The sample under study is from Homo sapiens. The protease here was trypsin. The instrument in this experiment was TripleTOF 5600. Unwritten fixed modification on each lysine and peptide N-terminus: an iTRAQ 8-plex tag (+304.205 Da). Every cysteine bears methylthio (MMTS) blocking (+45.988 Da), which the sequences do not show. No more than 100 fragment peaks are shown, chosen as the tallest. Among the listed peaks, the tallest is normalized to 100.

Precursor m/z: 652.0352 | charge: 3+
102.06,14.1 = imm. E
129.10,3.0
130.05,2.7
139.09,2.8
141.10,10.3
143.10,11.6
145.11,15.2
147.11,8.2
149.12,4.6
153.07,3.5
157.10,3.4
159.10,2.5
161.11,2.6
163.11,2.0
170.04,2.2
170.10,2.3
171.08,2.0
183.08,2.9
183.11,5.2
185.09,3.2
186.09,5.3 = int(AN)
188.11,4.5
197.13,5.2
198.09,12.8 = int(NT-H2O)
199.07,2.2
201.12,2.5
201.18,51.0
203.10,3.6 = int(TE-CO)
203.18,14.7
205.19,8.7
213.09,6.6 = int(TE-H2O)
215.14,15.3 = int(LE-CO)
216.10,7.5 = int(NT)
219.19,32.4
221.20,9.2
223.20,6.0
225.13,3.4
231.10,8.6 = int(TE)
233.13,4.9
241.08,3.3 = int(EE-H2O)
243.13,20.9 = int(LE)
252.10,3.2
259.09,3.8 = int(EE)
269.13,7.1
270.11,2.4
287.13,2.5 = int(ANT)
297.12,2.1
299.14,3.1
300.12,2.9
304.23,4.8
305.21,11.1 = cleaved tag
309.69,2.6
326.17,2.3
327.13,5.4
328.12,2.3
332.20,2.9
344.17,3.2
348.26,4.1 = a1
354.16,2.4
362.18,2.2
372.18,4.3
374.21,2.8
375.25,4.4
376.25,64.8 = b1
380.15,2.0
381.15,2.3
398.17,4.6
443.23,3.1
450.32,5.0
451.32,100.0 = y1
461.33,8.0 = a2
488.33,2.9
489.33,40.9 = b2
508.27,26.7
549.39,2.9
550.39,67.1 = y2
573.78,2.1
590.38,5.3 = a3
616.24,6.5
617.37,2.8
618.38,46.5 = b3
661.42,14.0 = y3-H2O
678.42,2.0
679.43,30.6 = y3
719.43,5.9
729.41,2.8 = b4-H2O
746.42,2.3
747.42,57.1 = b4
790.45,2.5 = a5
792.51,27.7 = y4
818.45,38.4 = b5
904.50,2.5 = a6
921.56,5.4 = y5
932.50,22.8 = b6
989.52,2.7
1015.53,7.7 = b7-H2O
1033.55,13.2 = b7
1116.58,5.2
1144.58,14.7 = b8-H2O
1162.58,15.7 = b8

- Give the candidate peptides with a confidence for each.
  ALEEANTELEVK
Match probability: 99%
Other possibilities: none close

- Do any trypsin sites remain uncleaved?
  No site was missed.